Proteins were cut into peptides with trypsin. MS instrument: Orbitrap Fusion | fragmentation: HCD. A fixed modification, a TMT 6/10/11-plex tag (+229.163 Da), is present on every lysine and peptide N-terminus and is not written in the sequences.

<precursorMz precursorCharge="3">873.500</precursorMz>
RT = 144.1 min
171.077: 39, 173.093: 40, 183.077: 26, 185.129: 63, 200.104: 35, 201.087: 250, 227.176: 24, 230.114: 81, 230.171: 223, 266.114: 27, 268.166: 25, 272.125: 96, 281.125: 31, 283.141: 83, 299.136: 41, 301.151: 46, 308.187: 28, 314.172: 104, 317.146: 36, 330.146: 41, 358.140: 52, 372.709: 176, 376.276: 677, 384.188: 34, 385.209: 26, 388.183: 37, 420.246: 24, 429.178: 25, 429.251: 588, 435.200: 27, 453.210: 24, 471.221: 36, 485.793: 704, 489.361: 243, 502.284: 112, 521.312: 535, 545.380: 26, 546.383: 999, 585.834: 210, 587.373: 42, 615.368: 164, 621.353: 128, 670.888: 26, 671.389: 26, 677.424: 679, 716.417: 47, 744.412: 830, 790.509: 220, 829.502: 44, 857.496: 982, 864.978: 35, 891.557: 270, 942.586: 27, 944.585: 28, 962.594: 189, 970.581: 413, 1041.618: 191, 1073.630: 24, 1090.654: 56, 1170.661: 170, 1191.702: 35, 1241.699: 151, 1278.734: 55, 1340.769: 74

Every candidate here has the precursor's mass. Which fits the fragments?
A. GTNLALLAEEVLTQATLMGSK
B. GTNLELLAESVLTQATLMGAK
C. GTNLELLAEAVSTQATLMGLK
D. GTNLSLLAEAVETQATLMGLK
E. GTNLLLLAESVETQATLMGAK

C - GTNLELLAEAVSTQATLMGLK.

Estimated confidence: 0.99
Identified fragments:
* 376.276 = y1
* 489.361 = y2
* 546.383 = y3
* 677.424 = y4
* 790.509 = y5
* 891.557 = y6
* 962.594 = y7
* 1090.654 = y8
* 1191.702 = y9
* 1278.734 = y10
* 502.284 = b3
* 615.368 = b4
* 744.412 = b5
* 857.496 = b6
* 970.581 = b7
* 1041.618 = b8
* 1170.661 = b9
* 1241.699 = b10
* 1340.769 = b11
* 944.585 = y7-18
* 1073.630 = y8-17
* 716.417 = y12-17(2+)
* 587.373 = a4
* 829.502 = a6
* 942.586 = a7
* 173.093 = int(AT)
* 183.077 = int(AE-18)
* 185.129 = int(LA)
* 200.104 = int(QA)
* 201.087 = int(AE)
* 227.176 = int(LL)
* 230.114 = int(TQ)
* 272.125 = int(AEA)
* 283.141 = int(TQA-18)
* 299.136 = int(STQ-18)
* 301.151 = int(TQA)
* 314.172 = int(LAE)
* 317.146 = int(STQ)
* 385.209 = int(LAEA)
* 388.183 = int(STQA)
* 230.171 = whole tag